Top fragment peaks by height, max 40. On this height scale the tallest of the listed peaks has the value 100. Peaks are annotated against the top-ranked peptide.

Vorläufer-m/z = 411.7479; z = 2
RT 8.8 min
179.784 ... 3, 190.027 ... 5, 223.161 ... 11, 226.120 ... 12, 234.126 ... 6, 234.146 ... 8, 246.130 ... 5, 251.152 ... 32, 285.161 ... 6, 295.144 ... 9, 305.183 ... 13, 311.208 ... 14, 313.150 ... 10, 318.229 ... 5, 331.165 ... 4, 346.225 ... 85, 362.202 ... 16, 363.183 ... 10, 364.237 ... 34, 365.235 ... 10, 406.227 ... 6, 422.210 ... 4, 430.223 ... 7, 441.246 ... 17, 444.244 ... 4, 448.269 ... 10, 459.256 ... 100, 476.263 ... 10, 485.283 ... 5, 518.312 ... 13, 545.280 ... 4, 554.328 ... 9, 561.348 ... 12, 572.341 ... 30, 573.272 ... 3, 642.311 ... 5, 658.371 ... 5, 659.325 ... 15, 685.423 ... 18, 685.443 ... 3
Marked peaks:
| m/z | ion |
|---|---|
| 234.15 | y2 |
| 305.18 | y3 |
| 362.20 | y4 |
| 459.26 | y5 |
| 572.34 | y6 |
| 685.42 | y7 |
| 251.15 | b2 |
| 364.24 | b3 |
| 518.31 | b5 |
| 441.25 | y5-H2O |
| 554.33 | y6-H2O |
| 346.23 | b3-H2O |
| 658.37 | b7-H2O |
| 226.12 | int. PGA |
| 313.15 | int. PGAS |
Match: HLLPGASK
Probability correct: 0.99
Molecular formula: C37H63N11O10; Mass error: +6.4 ppm; Cleavages seen: 6 of 7; Specificity: one end was not made by the enzyme; Stretches of unproven order: S7-K8

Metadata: The sample derives from Homo sapiens. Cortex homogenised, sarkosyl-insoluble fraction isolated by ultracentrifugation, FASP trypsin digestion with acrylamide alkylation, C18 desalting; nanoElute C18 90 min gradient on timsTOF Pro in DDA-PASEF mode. Conditions of this sample: material: cerebral cortex; clinical group: chronic traumatic encephalopathy; extract: sarkosyl-insoluble fraction. Digestion: trypsin. The measurements were made on timsTOF Pro.